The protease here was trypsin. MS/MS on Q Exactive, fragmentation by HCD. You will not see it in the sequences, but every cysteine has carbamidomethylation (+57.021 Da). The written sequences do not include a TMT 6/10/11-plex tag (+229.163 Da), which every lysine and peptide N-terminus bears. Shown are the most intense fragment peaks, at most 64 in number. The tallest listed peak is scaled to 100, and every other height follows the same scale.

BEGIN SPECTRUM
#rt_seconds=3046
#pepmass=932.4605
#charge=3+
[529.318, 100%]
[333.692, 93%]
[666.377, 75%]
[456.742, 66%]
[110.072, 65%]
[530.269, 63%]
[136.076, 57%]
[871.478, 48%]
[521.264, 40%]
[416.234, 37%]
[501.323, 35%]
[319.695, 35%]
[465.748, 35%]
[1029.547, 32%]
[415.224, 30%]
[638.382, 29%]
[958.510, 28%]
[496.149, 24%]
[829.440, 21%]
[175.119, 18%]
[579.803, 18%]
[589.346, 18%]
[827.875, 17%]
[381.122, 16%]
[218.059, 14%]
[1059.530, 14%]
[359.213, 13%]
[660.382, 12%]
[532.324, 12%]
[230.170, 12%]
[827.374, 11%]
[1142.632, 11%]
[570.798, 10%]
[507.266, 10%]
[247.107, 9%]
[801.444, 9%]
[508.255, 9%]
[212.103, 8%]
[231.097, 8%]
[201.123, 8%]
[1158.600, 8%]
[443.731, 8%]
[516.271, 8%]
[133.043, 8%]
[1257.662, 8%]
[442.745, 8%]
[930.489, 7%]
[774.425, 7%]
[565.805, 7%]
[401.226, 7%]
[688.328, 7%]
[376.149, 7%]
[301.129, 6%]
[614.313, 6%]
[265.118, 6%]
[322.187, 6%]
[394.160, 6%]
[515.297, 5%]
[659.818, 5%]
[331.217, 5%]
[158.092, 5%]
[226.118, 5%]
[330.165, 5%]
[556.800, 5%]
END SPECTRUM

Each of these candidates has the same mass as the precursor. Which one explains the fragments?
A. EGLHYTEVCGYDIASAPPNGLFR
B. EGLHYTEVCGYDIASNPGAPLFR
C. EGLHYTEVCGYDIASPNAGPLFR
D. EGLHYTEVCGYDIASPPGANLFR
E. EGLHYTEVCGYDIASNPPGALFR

C - EGLHYTEVCGYDIASPNAGPLFR.

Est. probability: 0.99
Peaks accounted for: 110.07 = H immonium, 133.04 = C(cam) immonium, 136.08 = Y immonium, 158.09 = y1-NH3, 175.12 = y1, 212.10 = int PN, 218.06 = int CG, 226.12 = int AGP, 230.17 = cleaved tag, 231.10 = int TE, 247.11 = int YT-H2O, 265.12 = int YT, 301.13 = int HY, 322.19 = y2, 330.17 = int TEV, 331.22 = a1, 333.69 = b4++, 359.21 = b1, 376.15 = int YTE-H2O, 381.12 = int CGY, 394.16 = int YTE, 415.22 = b5++, 416.23 = b2, 456.74 = b6-H2O++, 465.75 = b6++, 496.15 = int CGYD, 501.32 = a3, 515.30 = y4-NH3, 521.26 = b7-H2O++, 529.32 = b3, 530.27 = b7++, 532.32 = y4, 570.80 = b8-H2O++, 579.80 = b8++, 589.35 = y5, 638.38 = a4, 659.82 = b9++, 660.38 = y6, 666.38 = b4, 688.33 = b10++, 774.43 = y7, 801.44 = a5, 827.37 = b12++, 827.88 = b12++ 13C, 829.44 = b5, 871.48 = y8, 930.49 = b6, 958.51 = y9, 1029.55 = y10, 1059.53 = b7, 1142.63 = y11, 1158.60 = b8, 1257.66 = y12